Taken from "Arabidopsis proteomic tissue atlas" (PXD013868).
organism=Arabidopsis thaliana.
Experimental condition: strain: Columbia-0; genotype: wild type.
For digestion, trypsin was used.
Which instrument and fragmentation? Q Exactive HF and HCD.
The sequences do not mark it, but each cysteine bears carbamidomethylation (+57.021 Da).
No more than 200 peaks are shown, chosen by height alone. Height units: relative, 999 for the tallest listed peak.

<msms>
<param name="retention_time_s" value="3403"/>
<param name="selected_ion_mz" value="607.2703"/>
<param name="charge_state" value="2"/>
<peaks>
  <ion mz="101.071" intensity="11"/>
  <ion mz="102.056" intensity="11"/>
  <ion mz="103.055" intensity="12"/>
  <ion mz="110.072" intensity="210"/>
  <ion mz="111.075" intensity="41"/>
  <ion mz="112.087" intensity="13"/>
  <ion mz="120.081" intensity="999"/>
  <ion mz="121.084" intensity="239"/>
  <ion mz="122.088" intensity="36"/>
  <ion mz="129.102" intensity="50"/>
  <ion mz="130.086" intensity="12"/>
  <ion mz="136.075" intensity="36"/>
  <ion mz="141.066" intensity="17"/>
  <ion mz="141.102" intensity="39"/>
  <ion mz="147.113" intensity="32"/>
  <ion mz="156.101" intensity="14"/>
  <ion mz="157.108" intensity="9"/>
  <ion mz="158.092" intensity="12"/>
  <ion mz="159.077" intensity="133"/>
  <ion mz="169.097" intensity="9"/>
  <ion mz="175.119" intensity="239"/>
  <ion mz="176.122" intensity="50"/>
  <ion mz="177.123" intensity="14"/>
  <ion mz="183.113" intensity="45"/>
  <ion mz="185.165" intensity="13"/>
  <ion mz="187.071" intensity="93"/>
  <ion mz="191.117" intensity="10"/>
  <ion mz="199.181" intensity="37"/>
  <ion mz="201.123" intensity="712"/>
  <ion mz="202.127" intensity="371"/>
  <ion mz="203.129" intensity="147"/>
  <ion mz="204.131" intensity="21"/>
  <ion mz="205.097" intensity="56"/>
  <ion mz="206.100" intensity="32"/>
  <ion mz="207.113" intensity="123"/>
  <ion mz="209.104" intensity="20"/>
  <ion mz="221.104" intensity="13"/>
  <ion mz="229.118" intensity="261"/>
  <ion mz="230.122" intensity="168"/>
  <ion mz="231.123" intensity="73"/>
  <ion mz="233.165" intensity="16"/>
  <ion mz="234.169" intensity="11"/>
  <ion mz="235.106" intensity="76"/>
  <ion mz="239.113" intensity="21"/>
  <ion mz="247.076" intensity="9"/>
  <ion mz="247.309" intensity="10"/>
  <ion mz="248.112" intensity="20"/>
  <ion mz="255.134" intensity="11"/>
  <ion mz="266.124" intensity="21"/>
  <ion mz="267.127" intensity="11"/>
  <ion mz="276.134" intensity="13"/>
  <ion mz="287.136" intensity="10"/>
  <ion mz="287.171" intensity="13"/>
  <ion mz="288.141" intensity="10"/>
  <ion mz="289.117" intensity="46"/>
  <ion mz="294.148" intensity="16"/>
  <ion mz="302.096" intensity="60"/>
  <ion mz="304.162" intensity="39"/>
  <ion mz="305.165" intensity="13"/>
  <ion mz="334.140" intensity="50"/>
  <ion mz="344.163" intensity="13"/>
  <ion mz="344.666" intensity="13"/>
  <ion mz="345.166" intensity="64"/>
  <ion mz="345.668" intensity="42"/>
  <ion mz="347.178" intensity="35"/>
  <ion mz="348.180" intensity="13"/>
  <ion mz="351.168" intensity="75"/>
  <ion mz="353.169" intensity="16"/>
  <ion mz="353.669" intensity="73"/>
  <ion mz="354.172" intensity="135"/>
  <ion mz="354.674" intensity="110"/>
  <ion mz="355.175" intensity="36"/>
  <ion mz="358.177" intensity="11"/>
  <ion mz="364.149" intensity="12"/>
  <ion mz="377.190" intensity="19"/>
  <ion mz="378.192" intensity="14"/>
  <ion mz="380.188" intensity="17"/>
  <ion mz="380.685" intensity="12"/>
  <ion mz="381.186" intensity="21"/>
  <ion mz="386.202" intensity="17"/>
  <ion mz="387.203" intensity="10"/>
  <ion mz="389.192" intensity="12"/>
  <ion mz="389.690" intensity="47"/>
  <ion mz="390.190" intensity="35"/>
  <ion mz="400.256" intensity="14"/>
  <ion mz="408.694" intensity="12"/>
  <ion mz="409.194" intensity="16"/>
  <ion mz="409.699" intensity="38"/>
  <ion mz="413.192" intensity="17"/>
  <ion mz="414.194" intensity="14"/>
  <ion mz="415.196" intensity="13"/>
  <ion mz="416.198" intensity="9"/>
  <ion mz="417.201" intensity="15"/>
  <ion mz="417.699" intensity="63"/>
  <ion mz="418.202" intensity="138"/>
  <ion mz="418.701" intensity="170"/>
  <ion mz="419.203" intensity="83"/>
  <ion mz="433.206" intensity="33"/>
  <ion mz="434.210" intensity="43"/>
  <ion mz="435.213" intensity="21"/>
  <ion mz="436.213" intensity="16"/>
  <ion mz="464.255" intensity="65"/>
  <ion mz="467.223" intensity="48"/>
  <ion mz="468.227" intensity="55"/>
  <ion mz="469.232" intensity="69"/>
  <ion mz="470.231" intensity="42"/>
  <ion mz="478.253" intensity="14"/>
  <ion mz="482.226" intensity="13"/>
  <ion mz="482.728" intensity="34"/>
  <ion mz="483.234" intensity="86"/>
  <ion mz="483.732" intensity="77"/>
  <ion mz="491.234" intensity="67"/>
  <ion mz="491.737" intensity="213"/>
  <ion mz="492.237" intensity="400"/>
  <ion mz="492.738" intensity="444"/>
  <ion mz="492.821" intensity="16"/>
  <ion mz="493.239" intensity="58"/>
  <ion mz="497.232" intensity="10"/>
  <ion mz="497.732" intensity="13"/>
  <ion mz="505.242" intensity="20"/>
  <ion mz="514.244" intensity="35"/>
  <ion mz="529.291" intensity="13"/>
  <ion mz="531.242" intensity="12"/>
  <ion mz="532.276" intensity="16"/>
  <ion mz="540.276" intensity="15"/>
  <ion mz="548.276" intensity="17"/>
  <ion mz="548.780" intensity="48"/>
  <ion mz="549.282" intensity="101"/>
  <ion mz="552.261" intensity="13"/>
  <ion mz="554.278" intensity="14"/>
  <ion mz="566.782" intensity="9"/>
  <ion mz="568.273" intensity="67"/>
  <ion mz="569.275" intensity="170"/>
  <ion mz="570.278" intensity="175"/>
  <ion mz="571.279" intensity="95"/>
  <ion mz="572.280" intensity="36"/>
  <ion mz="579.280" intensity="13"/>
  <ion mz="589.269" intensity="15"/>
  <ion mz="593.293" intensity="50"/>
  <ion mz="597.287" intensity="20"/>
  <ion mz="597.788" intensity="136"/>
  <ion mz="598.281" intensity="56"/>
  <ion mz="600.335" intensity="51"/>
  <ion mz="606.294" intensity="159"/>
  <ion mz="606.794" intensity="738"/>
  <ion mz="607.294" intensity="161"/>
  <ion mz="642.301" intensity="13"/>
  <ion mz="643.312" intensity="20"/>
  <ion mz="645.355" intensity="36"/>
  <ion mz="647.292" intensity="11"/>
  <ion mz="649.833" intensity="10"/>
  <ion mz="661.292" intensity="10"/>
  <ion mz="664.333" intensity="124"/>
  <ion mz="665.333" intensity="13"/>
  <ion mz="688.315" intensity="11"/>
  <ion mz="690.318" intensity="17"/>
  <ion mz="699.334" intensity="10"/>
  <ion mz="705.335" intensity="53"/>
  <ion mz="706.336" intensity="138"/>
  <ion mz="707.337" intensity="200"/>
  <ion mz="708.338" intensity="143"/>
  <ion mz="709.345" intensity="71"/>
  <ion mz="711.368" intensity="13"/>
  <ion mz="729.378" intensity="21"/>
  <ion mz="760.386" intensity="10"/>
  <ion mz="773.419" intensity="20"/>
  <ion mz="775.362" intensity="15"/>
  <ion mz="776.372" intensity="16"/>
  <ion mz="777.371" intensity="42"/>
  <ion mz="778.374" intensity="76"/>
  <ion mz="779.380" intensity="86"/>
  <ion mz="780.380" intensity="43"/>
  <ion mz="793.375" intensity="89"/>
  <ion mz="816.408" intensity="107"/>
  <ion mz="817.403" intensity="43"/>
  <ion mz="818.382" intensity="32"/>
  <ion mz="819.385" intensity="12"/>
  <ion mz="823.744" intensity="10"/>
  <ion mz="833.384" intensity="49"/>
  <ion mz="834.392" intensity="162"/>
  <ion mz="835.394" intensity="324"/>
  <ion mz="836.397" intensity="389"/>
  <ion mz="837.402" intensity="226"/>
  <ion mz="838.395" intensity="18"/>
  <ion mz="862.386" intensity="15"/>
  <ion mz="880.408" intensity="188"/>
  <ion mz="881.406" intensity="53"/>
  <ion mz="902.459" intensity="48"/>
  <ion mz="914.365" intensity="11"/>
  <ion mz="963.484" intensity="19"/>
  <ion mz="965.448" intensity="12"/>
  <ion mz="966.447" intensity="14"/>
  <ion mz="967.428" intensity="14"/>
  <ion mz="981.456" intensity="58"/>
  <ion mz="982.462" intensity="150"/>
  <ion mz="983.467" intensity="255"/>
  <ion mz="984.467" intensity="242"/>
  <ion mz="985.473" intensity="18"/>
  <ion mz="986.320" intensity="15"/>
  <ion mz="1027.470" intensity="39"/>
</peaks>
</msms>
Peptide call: DAFSEAELGM(ox)K
Estimated probability: 90%
Could also be: none
Precursor mass error: -5.9 ppm; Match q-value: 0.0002
Matched peaks: 102.056 imm. E; 120.081 imm. F; 121.084 imm. F isotope; 122.088 imm. F 2nd isotope; 129.102 y1-H2O; 130.086 y1-NH3; 147.113 y1; 159.077 a2; 187.071 b2; 287.171 y3-CH4SO; 294.148 y2; 334.140 b3; 351.168 y3; 364.149 internal-FSE; 400.256 y4-CH4SO; 464.255 y4; 505.242 y9-H2O^2; 514.244 y9^2; 593.293 y5; 600.335 y6-CH4SO; 664.333 y6; 665.333 y6 isotope; 729.378 y7-CH4SO; 775.362 y7-H2O; 793.375 y7; 816.408 y8-CH4SO; 862.386 y8-H2O; 880.408 y8; 881.406 y8 isotope; 963.484 y9-CH4SO; 1027.470 y9